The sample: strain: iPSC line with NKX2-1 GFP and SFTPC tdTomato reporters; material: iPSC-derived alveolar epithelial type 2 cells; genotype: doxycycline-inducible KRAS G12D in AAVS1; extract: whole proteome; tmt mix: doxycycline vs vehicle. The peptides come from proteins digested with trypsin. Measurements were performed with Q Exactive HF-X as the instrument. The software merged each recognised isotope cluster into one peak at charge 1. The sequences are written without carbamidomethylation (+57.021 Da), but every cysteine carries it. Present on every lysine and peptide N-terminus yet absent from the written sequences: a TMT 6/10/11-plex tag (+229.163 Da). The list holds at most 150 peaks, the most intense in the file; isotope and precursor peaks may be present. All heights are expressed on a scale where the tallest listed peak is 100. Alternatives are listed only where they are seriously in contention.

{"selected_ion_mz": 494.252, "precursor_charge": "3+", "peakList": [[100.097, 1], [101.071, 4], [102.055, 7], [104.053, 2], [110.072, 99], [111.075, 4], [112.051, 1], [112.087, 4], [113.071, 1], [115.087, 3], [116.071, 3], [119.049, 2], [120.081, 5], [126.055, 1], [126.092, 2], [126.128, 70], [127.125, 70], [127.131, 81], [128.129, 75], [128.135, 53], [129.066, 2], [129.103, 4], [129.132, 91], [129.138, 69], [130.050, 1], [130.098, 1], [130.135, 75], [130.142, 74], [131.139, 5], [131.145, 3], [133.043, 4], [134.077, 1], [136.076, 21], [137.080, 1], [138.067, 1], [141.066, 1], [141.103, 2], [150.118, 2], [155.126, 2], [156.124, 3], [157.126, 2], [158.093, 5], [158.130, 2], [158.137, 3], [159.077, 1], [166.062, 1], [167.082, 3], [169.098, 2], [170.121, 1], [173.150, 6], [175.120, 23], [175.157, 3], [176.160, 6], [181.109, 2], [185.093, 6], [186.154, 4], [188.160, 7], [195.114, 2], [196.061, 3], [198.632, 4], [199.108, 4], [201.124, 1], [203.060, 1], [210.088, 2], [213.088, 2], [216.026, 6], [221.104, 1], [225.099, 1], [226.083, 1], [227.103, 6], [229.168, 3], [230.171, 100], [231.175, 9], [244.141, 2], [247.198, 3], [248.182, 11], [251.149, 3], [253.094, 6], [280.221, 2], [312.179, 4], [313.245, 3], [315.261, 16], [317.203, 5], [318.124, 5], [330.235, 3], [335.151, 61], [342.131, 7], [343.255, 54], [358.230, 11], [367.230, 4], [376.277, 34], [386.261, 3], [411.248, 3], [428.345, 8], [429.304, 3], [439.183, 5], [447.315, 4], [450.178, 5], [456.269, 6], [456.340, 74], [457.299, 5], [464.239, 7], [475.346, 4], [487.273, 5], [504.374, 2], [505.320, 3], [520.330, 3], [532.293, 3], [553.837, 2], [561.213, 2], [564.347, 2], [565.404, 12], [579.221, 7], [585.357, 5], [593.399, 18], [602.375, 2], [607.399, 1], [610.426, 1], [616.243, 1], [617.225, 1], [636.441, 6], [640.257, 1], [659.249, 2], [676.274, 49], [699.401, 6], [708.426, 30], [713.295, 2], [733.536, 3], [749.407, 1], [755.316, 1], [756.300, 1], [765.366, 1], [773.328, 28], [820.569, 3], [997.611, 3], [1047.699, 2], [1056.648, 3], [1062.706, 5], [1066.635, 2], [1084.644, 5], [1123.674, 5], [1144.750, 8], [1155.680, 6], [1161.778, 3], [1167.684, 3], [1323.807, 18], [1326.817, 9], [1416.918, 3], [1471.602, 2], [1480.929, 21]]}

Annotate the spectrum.
y1 +R at 175.120; y2 +C at 335.151; y3 +D at 450.178; y4 +E at 579.221; y5 +P at 676.274; y6 +P at 773.328; b1 +L at 343.255; b2 +L at 456.340; b3 +H at 593.399; b4 +D at 708.426; y1-17 at 158.093; y2-17 at 318.124; y4-18 at 561.213; y5-17 at 659.249; y6-18 at 755.316; y6-17 at 756.300; a1 at 315.261; a2 at 428.345; a3 at 565.404; DP-28 internal at 185.093; PP internal at 195.114; PE-28 internal at 199.108; DP internal at 213.088; HD-28 internal at 225.099; PE internal at 227.103; HD internal at 253.094; PED internal at 342.131; DPPE internal at 439.183; imm. E at 102.055; imm. H at 110.072; imm. R-17 at 112.087; imm. C(cam) at 133.043; tag ion at 230.171; reporter ion at 126.128; reporter ion at 127.125; reporter ion at 127.131; reporter ion at 128.129; reporter ion at 128.135; reporter ion at 129.132; reporter ion at 129.138; reporter ion at 130.135; reporter ion at 130.142; reporter ion at 131.139; reporter ion at 131.145; imm. H+i at 111.075; tag ion+i at 231.175

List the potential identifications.
LLHDPPEDCR
Reliability: 99%

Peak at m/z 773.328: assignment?
Ion: y6. m/z: 773.328. Corresponds to the last 6 residues (PPEDCR), charge 1+.

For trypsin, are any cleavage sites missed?
No site was missed.